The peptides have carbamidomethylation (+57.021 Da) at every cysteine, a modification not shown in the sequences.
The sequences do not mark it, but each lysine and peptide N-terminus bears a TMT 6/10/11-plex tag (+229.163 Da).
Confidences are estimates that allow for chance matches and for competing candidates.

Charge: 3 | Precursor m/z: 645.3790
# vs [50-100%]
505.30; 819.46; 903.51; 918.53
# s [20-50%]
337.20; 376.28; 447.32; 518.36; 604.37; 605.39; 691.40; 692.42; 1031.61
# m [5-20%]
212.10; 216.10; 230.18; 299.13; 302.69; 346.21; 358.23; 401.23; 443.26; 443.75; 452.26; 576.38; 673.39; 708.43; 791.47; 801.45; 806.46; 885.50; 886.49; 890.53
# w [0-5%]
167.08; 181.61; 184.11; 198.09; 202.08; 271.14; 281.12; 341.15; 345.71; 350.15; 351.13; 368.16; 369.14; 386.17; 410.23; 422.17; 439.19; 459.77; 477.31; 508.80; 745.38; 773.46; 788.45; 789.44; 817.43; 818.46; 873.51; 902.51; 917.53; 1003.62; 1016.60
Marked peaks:
ion	m/z
y1 +K	376.28
y2 +A	447.32
y3 +A	518.36
y4 +S	605.39
y5 +S	692.42
y6 +N	806.46
y7 +P	903.51
y7^2	452.26
y8 +L	1016.60
y8^2	508.80
b2 +GA	358.23
b3 +F	505.30
b4 +V	604.37
b5 +S	691.40
b6 +Q	819.46
b7 +V	918.53
b8 +L	1031.61
y6-H2O	788.45
y6-NH3	789.44
y7-H2O	885.50
y7-NH3	886.49
y7-H2O^2	443.26
y7-NH3^2	443.75
b5-H2O	673.39
b6-H2O	801.45
a3	477.31
a4	576.38
a6	791.47
a7	890.53
a8	1003.62
int. PN-CO	184.11
int. SQ-H2O	198.09
int. NS	202.08
int. PN	212.10
int. SQ	216.10
int. PNS-H2O	281.12
int. PNS	299.13
int. PNSS	386.17
Sequences that fit: {"GAFVSQVLPNSSAAK": "99%"}
Molecular formula: C81[13C]8H146N20[15N]2O25
Precursor mass error: +5.8 ppm
Matched intensity: 86%
Protein: Periplasmic serine endoprotease DegP (degP, P0C0V1)
Observed mass: 1933.115 Da
Order taken from the database: G1-A2

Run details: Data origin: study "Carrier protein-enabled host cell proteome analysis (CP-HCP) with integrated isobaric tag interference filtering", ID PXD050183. Sample source (organism): Escherichia coli. The sample: strain: DH5-alpha; material: cell lysate digest; medium: LB broth. Proteins were cut into peptides with trypsin. Instrument: Orbitrap Fusion, HCD.